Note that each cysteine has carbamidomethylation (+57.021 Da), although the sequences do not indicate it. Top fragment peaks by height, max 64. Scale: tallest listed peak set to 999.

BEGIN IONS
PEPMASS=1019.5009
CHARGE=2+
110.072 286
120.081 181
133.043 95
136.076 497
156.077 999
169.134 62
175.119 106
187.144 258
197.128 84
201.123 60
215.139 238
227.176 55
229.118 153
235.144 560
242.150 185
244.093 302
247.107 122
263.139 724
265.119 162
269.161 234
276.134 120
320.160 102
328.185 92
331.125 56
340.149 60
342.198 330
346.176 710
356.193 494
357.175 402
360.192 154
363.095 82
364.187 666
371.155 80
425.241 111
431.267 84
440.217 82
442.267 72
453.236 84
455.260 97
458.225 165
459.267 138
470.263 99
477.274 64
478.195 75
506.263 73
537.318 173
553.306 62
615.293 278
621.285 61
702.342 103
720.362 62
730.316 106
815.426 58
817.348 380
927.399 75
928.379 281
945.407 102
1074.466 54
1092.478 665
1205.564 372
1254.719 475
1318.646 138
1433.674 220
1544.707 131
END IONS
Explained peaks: 156.077 = y1 +H | 269.161 = y2 +L | 356.193 = y3 +S | 455.260 = y4 +V | 615.293 = y5 +C | 730.316 = y6 +D | 817.348 = y7 +S | 945.407 = y8 +Q | 1092.478 = y9 +F | 1205.564 = y10 +L | 1318.646 = y11 +L | 1433.674 = y12 +D | 263.139 = b2 +VY | 364.187 = b3 +T | 477.274 = b4 +L | 720.362 = b6 +QD | 927.399 = y8-H2O | 928.379 = y8-NH3 | 1074.466 = y9-H2O | 1544.707 = y13-NH3 | 346.176 = b3-H2O | 702.342 = b6-H2O | 815.426 = b7-H2O | 235.144 = a2 | 187.144 = int. TL-CO | 197.128 = int. TL-H2O | 201.123 = int. SL | 215.139 = int. TL | 227.176 = int. LL | 229.118 = int. DL | 242.150 = int. LQ | 244.093 = int. QD | 247.107 = int. YT-H2O | 265.119 = int. YT | 276.134 = int. FQ | 331.125 = int. QSD | 357.175 = int. LQD | 363.095 = int. SDC | 458.225 = int. TLQD | 470.263 = int. LQDL | 478.195 = int. FQSD | 506.263 = int. YTLQ | 110.072 = imm H | 120.081 = imm F | 133.043 = imm C(cam) | 136.076 = imm Y
Putative IDs:
- VYTLQDLLFQSDCVSLH (prob. 99%)
Modified residues: only the fixed ones
Chemical formula: C91H140N22O29S
Monoisotopic mass: 2036.9877 Da
Precursor error: -0.2 ppm
Share of listed intensity explained: 83%
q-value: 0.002
Termini: one end was not made by the enzyme
Residues the ladder does not order: V1-Y2

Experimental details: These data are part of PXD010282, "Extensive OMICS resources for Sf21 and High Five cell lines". The study covers Spodoptera frugiperda and Trichoplusia ni. Recorded for this sample: strain: Sf21; material: cells; extract: tryptic peptides, high pH reversed-phase prefractionated; method: MaxQuant Andromeda peak list, HCD FTMS. Proteins were proteolysed with trypsin. Note that fragments of known charge are reported as if singly charged.